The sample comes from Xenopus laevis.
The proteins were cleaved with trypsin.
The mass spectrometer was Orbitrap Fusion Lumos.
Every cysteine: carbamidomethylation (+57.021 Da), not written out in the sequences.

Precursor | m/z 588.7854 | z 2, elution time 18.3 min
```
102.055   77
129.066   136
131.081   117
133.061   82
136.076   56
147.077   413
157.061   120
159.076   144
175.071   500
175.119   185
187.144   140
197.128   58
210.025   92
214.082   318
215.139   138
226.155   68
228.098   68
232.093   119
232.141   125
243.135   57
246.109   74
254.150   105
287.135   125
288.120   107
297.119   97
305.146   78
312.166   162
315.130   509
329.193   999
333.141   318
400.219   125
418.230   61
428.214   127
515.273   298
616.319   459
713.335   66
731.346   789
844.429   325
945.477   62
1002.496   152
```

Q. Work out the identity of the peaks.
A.
- 175.119: y1 +R
- 232.141: y2 +G
- 329.193: y3 +P
- 515.273: y4 +W
- 616.319: y5 +T
- 731.346: y6 +D
- 844.429: y7 +I
- 945.477: y8 +T
- 1002.496: y9 +G
- 175.071: b2 +SS
- 232.093: b3 +G
- 333.141: b4 +T
- 312.166: y3-17
- 713.335: y6-18
- 157.061: b2-18
- 214.082: b3-18
- 315.130: b4-18
- 428.214: b5-18
- 147.077: a2
- 305.146: a4
- 131.081: GT-28 internal
- 159.076: GT internal
- 187.144: TI-28 internal
- 197.128: TI-18 internal
- 215.139: TI internal
- 228.098: SGT-18 internal
- 246.109: SGT internal

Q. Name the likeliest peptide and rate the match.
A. SSGTIDTWPGR
ID confidence: 99%

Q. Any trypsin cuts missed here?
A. Missed cleavages: none.

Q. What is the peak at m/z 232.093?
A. m/z 232.093, ion b3, the first 3 residues (SSG), charge 1+.

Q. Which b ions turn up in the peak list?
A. b2, b3 and b4.